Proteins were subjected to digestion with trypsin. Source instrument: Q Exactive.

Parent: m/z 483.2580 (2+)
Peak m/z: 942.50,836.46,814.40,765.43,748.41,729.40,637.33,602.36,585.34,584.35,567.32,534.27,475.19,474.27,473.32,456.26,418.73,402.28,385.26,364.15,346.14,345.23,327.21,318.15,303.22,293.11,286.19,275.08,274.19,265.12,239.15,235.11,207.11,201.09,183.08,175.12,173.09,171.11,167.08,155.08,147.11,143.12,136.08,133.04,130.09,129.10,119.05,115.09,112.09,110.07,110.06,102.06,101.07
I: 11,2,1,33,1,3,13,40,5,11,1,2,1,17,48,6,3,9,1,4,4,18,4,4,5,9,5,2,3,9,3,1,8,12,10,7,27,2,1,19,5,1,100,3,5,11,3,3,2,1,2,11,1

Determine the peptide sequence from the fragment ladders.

Given a precursor m/z of 483.2580 and a charge of 2+, the neutral mass equals 964.501 Da.

Here is the y series, read from the C-terminus and starting from water plus a proton (19.018):
y1 147.11: +128.09 = K
y2 303.22: +156.11 = R
y3 402.28: +99.06 = V
y4 473.32: +71.04 = A
y5 602.36: +129.04 = E
y6 765.43: +163.07 = Y
y7 836.46: +71.03 = A
Gap between the last y ion and the whole peptide (MH+): 129.05 = E

From a start of one proton (1.007), the b ions read from the N-terminal end:
b2 201.09: +200.08 = perhaps A + E (order unknown)
b3 364.15: +163.06 = Y

The peptide comes out as EAYEAVRK, calculated mass 964.498 Da.

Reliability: secure
Labelled peaks:
136.08  imm. Y
473.32  y4
602.36  y5
765.43  y6
173.09  a2
201.09  b2
102.06  a1
129.10  y1-H2O
584.35  y5-H2O
183.08  b2-H2O
293.11  internal YE
402.28  y3
265.12  internal YE-CO
207.11  internal AY-CO
456.26  internal EAVR
147.11  y1
130.09  y1-NH3
286.19  y2-NH3
303.22  y2
585.34  y5-NH3
364.15  b3
346.14  b3-H2O
327.21  internal AVR
418.73  y7++
171.11  internal AV
112.09  imm. R-NH3
836.46  y7
235.11  internal AY
385.26  y3-NH3
143.12  internal AV-CO